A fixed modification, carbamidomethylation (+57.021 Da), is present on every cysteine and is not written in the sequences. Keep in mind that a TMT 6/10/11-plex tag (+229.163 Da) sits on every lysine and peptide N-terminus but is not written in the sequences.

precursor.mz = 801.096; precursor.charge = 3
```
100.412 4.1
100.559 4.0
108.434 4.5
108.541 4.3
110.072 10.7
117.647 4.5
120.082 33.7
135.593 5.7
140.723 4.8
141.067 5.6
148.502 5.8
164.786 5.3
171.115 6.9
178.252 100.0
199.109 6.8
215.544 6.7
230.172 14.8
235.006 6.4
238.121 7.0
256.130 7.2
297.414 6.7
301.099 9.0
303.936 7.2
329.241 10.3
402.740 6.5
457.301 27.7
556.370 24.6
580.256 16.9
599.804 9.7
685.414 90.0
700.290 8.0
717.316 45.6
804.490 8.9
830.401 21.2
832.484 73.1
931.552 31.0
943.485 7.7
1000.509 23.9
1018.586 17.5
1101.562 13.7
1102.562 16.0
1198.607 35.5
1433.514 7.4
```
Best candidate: VQVEFVSANPTGLLHM(+31.99)GNAR
ID confidence: 0.80
Other possibilities: none in contention
Neutral mass: 2400.266 Da
Assignments:
y5: 580.256
y6 +H: 717.316
y7 +L: 830.401
y8 +L: 943.485
y9 +G: 1000.509
y10 +T: 1101.562
y11 +P: 1198.607
y11 2+: 599.804
b1 +V: 329.241
b2 +Q: 457.301
b3 +V: 556.370
b4 +E: 685.414
b5 +F: 832.484
b6 +V: 931.552
b7 +S: 1018.586
y6-NH3: 700.290
a5: 804.490
int(GL): 171.115
int(PT): 199.109
int(PTG-H2O): 238.121
int(PTG): 256.130
int(HM(+31.99)): 301.099
H immonium: 110.072
F immonium: 120.082
cleaved tag: 230.172
y10 M+1: 1102.562

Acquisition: Sample: Desulfitobacterium hafniense DCB-2. Conditions of this sample: strain: DCB-2; material: cells; extract: OFF-Gel peptide fraction; fraction: 09. Digestion protease: trypsin. Run on Orbitrap Fusion Lumos, fragmented with HCD.